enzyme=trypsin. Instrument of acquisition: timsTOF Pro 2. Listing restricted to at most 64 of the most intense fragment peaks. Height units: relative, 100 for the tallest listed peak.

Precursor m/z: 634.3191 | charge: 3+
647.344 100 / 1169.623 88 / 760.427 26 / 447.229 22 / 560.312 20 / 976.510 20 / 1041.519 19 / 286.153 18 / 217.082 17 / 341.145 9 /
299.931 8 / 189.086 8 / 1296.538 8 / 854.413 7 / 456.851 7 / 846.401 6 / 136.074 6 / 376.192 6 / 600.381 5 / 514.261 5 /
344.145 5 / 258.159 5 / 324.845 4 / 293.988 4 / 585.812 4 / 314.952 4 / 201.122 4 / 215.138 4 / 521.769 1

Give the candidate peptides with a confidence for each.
{"VWLDPNEASEISLANSR": "99%"}

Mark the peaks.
{"y6": 647.344, "y7": 760.427, "y4": 447.229, "y5": 560.312, "y9": 976.510, "b2": 286.153, "SE internal": 217.082, "PNE internal": 341.145, "SE-CO internal": 189.086, "y3": 376.192, "b4": 514.261, "a2": 258.159, "IS internal": 201.122}